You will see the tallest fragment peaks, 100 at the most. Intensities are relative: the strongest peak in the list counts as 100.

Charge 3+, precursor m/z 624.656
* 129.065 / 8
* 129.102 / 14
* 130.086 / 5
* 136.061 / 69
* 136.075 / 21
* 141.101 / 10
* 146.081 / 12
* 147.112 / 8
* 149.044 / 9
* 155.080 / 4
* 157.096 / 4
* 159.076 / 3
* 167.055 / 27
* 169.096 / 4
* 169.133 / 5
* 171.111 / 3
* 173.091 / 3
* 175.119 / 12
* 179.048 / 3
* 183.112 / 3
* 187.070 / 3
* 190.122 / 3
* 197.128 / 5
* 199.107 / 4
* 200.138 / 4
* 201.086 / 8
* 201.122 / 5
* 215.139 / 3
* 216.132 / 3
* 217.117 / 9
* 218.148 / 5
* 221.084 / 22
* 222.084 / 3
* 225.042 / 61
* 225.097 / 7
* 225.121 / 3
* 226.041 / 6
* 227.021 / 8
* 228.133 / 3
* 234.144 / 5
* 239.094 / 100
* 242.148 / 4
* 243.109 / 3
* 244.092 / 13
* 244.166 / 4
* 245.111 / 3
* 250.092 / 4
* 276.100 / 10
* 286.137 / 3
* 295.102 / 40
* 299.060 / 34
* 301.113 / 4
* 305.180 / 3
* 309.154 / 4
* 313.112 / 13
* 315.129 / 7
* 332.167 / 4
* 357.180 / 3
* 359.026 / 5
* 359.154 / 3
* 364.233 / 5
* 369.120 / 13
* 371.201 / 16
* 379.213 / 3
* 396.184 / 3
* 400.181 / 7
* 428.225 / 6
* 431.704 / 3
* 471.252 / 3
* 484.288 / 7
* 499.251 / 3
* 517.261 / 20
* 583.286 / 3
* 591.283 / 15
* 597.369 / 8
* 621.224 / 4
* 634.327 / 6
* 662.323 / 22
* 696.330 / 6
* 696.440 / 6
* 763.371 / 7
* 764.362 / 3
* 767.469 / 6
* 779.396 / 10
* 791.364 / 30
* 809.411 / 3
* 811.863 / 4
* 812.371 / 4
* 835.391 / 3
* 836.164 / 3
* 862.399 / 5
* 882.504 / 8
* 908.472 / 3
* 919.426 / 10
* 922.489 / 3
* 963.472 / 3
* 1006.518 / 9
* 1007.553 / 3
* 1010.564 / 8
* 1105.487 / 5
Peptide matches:
  RAEAYAEAGADAVLIHSK - secure
Molecular formula: C81H130N24O27
Calculated mass: 1870.9537 Da
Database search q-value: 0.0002
Source protein: Phosphoenolpyruvate mutase (pepM, A0A0K2G853)
Ion assignments: 791.364 [b7], 662.323 [b6], 136.075 [imm(Y)], 371.201 [y3], 591.283 [b5], 129.102 [y1-H2O], 244.092 [int. GAD], 919.426 [b9], 217.117 [y2-NH3], 147.112 [y1], 597.369 [y5], 882.504 [y8], 1010.564 [y10], 315.129 [int. AGAD], 484.288 [y4], 763.371 [a7], 696.440 [y6], 634.327 [a6], 767.469 [y7], 428.225 [b4], 130.086 [y1-NH3], 1105.487 [b11], 862.399 [b8], 234.144 [y2], 364.233 [int. LIH], 286.137 [int. DAV], 216.132 [y2-H2O], 396.184 [b7(2+)], 431.704 [b8(2+)]

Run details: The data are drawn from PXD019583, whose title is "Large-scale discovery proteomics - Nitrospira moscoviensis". Organism: Nitrospira moscoviensis. Sample conditions: run type: fraction series; strain: M-1; genome: NZ_CP011801.1; material: cells; medium: NOB mineral salts medium with nitrite; setting: membrane bioreactor, steady state; extract: soluble protein fraction, high pH reversed-phase fractionated; fraction: high pH fraction 3. The digestion used trypsin. These spectra were measured on Q Exactive.